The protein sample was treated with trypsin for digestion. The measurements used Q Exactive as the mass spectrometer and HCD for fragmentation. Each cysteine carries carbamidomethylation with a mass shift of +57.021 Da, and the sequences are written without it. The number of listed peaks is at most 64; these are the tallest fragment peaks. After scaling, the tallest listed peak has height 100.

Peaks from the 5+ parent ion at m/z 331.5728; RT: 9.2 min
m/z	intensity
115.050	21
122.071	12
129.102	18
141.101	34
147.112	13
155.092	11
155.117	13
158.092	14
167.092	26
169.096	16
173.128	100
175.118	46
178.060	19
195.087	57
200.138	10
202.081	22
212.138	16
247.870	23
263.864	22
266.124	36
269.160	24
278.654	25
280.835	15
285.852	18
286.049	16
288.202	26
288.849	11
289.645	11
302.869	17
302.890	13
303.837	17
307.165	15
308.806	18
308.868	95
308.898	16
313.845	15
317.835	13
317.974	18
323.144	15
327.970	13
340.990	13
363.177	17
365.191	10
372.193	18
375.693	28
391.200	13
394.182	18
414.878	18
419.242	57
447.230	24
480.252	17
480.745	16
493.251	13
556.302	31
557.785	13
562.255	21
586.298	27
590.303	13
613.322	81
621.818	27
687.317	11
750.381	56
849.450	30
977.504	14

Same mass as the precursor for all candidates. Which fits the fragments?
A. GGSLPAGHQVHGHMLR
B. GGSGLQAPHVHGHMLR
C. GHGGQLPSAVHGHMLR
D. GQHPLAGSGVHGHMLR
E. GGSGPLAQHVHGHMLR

Selected: A, GGSLPAGHQVHGHMLR. Matched b and y ions: 20 for A, 13 for B, 11 for C, 11 for D and 14 for E.

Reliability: very high
Fragment assignments: 175.118 y(1) +R, 288.202 y(2) +L, 419.242 y(3) +M, 556.302 y(4) +H, 278.654 y(4) 2+, 613.322 y(5) +G, 307.165 y(5) 2+, 750.381 y(6) +H, 375.693 y(6) 2+, 849.450 y(7) +V, 977.504 y(8) +Q, 557.785 y(9) 2+ +H, 372.193 y(9) 3+, 586.298 y(10) 2+ +G, 391.200 y(10) 3+, 621.818 y(11) 2+ +A, 414.878 y(11) 3+, 447.230 y(12) 3+ +P, 115.050 b(2) +GG, 202.081 b(3) +S, 158.092 y(1)-NH3, 480.745 y(8)-NH3 2+, 327.970 precursor-H2O 5+, 141.101 int PA-CO, 167.092 int GH-CO, 169.096 int PA, 195.087 int GH, 266.124 int HQ, 323.144 int GHQ, 363.177 int PAGH, 365.191 int HQV, 394.182 int AGHQ, 590.303 int PAGHQV